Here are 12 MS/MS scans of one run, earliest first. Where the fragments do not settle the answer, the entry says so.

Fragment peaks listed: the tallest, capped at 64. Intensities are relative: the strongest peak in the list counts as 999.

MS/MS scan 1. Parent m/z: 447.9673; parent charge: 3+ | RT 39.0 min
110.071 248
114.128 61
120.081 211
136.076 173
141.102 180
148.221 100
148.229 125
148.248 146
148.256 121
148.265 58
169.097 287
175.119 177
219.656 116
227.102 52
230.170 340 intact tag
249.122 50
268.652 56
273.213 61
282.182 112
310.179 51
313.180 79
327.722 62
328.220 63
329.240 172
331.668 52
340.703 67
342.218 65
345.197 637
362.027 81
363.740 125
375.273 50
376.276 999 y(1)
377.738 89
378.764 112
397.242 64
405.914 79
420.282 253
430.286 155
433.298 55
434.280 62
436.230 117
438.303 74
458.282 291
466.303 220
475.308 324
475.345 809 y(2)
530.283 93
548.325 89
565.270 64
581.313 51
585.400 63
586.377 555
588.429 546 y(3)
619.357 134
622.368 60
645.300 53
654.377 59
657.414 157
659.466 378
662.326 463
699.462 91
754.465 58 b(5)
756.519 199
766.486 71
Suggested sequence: [TMT6plex]-TLNPVLVK[TMT6plex] (0.90)

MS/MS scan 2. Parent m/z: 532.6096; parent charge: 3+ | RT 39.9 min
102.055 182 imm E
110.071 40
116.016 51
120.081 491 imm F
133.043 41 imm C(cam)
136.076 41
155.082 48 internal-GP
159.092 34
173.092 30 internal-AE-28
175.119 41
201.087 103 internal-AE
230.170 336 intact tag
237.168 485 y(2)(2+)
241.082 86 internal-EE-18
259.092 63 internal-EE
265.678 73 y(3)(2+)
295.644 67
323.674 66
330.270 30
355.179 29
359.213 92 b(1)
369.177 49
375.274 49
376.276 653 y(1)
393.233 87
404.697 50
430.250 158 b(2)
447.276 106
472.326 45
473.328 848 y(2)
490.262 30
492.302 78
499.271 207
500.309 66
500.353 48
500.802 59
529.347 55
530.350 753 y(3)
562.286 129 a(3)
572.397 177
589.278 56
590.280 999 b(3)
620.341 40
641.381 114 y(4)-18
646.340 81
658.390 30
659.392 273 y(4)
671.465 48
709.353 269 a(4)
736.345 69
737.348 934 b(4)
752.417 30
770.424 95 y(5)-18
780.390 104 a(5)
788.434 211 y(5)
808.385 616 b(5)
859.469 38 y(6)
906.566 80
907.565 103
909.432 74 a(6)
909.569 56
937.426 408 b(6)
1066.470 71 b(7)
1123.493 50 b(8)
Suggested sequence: [TMT6plex]-EAC[Carbamidomethyl]FAEEGPK[TMT6plex] (0.99)

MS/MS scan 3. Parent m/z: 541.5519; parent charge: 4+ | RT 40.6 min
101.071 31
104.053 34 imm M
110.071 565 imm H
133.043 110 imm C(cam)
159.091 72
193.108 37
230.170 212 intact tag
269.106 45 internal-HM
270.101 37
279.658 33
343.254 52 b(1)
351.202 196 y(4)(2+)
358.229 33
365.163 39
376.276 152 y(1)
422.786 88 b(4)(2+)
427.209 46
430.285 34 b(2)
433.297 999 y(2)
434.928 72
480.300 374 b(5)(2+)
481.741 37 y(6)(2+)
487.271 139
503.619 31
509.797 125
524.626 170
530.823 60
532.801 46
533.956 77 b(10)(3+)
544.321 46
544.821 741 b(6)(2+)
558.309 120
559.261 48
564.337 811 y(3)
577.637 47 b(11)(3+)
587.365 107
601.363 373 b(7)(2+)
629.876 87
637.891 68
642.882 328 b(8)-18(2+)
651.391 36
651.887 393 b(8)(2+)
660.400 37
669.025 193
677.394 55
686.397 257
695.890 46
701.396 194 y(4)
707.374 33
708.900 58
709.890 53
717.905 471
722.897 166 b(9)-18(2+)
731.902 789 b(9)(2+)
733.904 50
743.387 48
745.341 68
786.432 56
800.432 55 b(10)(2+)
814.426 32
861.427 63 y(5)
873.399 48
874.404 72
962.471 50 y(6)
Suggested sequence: [TMT6plex]-ISGK[TMT6plex]DEITC[Carbamidomethyl]HMGK[TMT6plex] (0.99)

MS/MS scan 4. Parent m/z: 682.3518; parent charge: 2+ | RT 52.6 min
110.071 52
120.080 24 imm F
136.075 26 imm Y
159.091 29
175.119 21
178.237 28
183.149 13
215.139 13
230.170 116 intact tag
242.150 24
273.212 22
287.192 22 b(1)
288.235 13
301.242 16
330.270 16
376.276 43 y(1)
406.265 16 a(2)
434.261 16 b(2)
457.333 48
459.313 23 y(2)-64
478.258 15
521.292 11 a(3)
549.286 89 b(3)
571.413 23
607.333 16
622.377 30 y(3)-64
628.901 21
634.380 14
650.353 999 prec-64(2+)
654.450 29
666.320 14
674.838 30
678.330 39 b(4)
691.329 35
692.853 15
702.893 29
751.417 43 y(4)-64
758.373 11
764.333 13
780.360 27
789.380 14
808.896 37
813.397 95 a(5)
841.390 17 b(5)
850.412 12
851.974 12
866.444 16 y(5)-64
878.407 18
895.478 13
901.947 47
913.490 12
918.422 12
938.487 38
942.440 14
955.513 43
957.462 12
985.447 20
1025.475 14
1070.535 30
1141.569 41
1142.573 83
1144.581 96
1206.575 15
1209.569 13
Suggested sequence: [TMT6plex]-GFDEYM[Oxidation]K[TMT6plex] (0.90)

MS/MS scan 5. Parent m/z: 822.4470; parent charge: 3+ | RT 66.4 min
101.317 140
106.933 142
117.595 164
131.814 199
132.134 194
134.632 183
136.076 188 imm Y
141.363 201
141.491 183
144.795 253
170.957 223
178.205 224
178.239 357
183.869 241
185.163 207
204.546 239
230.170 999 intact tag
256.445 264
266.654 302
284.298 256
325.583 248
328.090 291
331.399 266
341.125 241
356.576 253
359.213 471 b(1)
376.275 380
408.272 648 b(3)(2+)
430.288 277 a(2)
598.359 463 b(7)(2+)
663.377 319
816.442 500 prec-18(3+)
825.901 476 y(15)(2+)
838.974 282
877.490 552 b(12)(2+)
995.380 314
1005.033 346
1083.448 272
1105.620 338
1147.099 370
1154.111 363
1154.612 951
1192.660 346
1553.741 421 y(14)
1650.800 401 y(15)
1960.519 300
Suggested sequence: [TMT6plex]-EVK[TMT6plex]PPGEETSQLYSISSR (0.90)

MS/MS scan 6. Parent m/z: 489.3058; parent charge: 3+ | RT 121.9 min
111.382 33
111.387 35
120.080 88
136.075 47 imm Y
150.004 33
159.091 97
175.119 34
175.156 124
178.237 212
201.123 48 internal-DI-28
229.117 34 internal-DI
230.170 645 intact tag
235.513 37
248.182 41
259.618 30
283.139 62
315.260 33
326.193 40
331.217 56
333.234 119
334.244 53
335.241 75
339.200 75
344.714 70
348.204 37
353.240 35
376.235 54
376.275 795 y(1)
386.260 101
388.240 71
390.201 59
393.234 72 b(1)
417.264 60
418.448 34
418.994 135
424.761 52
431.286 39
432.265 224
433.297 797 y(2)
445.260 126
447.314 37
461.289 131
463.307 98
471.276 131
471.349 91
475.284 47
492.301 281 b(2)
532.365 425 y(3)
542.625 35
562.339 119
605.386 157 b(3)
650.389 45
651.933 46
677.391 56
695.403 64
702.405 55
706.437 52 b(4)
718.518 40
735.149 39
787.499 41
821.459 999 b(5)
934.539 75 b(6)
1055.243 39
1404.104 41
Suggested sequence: [TMT6plex]-YVITDIVGK[TMT6plex] (0.99)

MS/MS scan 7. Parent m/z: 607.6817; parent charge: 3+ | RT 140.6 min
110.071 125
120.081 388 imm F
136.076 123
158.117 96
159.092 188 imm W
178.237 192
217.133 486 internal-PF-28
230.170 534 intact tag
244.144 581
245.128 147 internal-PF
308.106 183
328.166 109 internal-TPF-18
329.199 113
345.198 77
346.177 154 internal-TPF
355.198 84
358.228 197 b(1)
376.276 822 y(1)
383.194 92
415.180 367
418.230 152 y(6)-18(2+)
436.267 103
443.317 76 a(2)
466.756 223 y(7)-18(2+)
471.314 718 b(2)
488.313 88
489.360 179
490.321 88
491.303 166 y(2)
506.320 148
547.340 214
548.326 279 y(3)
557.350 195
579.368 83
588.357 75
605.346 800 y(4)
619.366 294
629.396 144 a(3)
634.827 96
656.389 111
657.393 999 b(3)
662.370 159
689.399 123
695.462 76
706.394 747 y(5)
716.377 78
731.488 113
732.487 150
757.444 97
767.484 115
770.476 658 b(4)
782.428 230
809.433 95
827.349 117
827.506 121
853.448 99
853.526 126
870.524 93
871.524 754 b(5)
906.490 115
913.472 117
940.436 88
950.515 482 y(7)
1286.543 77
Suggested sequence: [TMT6plex]-QLWITPFTGGDK[TMT6plex] (0.99)

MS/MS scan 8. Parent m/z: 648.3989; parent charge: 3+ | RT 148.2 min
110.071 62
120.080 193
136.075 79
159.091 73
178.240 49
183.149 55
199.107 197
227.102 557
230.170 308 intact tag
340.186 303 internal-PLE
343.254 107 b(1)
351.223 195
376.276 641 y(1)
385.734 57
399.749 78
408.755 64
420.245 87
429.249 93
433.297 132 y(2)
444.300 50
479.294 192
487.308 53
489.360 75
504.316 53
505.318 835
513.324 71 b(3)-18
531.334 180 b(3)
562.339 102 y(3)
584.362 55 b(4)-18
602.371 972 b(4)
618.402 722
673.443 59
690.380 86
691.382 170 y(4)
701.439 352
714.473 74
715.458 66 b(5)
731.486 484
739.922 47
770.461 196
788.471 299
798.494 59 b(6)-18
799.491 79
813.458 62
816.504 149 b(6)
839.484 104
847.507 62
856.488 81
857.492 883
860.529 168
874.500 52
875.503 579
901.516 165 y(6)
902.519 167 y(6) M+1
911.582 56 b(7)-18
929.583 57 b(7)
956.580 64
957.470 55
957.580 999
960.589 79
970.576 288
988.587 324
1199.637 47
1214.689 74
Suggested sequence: [TMT6plex]-LSTAITLLPLEEGK[TMT6plex] (0.99)

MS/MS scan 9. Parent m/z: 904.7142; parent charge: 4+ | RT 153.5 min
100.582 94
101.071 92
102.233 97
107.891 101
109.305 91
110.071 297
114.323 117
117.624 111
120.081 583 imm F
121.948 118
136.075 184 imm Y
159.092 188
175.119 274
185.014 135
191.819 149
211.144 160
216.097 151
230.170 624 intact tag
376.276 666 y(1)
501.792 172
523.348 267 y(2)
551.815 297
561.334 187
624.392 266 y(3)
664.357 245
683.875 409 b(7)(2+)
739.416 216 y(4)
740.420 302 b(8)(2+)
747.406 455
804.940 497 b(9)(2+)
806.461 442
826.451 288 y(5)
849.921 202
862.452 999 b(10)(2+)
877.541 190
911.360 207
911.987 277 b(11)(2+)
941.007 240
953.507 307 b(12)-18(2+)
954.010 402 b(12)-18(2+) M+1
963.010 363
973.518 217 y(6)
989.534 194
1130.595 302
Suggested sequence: [TMT6plex]-LK[TMT6plex]VYDC[Carbamidomethyl]ELEDVTEFGGLTDFSDTFK[TMT6plex] (0.90)

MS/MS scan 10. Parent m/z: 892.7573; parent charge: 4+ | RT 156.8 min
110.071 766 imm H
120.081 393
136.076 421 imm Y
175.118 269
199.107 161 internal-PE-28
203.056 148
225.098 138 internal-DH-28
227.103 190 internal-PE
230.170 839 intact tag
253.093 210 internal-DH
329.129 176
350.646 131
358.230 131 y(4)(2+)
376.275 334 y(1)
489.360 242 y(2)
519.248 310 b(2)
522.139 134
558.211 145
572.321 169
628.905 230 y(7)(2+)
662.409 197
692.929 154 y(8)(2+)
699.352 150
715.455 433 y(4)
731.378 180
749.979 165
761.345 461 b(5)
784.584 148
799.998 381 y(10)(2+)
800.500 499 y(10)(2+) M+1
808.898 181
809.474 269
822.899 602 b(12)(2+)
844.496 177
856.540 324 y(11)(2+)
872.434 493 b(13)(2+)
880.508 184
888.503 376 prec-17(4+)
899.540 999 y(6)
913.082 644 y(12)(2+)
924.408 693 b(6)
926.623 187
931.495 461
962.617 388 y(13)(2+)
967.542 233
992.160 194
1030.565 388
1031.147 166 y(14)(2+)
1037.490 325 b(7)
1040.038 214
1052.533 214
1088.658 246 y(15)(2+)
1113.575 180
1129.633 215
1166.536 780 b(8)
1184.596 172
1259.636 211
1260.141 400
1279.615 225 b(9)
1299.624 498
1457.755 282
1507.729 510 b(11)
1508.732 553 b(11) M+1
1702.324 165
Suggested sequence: [TMT6plex]-EC[Carbamidomethyl]ANGYLELLDHVLLTLQK[TMT6plex]PSPELK[TMT6plex] (0.99)

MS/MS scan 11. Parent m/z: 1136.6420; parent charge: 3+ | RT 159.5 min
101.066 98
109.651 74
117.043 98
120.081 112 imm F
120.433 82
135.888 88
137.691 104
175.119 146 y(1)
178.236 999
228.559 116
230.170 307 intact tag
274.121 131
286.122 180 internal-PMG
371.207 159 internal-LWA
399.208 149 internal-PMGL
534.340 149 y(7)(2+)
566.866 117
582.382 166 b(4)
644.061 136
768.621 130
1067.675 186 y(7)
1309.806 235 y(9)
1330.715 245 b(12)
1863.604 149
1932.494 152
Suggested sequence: [TMT6plex]-APALGGSFTGLEPMGLLWALEPEK[TMT6plex]PLVR (0.60)

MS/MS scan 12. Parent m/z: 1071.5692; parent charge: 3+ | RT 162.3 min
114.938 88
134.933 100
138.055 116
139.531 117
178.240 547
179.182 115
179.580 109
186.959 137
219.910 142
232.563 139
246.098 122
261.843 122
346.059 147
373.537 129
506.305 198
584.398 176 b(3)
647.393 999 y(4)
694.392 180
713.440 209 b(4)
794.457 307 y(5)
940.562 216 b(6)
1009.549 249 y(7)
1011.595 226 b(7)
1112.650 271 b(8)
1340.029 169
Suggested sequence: [TMT6plex]-LLQELNATQFNITDEIMSQFPSSK[TMT6plex] (0.90)

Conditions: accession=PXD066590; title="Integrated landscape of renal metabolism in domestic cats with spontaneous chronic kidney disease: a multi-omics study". The sample originates from Felis catus. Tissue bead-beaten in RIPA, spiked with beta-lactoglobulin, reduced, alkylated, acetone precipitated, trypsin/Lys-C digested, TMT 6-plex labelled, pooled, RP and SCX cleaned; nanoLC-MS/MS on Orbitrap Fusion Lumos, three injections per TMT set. Sample conditions: material: kidney medulla. Digest: trypsin. Acquired on Orbitrap Fusion Lumos.